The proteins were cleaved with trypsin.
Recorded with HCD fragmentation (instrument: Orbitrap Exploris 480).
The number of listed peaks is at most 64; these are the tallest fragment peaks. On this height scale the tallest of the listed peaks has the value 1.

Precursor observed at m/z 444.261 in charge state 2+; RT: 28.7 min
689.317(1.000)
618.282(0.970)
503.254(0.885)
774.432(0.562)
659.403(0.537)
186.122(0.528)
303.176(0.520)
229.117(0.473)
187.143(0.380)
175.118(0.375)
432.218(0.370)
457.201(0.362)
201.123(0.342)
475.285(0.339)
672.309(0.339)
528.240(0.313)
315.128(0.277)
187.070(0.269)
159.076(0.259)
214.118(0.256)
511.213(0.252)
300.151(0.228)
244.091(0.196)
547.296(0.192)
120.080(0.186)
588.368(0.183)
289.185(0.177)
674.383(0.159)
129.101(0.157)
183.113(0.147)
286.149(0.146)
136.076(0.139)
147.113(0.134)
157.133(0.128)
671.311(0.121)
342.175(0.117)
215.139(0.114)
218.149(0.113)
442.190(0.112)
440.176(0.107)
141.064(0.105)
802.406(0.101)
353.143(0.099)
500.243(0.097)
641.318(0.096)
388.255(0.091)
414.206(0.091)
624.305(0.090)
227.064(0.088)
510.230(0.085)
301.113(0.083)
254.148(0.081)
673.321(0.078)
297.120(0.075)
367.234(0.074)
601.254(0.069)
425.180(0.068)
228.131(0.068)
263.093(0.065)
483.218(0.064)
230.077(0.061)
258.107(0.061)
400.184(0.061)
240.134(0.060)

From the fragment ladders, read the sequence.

Precursor m/z 444.261, charge 2+, neutral mass 886.507 Da.

y series, reading in from the C-terminus, initial value water plus a proton (19.018):
y1 147.113: +128.095 = K
y2 218.149: +71.036 = A
y3 289.185: +71.036 = A
y4 388.255: +99.070 = V
y5 475.285: +87.030 = S
y6 588.368: +113.083 = L/I
y7 659.403: +71.035 = A
y8 774.432: +115.029 = D
Beyond the last y ion, up to the whole peptide (MH+): 113.08 = L/I

The b-ion series, read from the N-terminus, with a start of 1.007 (one proton):
b2 229.117: +228.110 = tentatively D + L/I, or E + V, or M + P, order unknown
b3 300.151: +71.034 = A

The matched sequence, LDALSVAAK, has a theoretical mass of 886.512 Da. The ladders do not distinguish L from I.

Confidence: near certain
Assigned peaks: 129.101 is y1-H2O, 147.113 is y1, 201.123 is a2, 218.149 is y2, 229.117 is b2, 289.185 is y3, 300.151 is b3, 388.255 is y4, 475.285 is y5, 588.368 is y6, 659.403 is y7, 774.432 is y8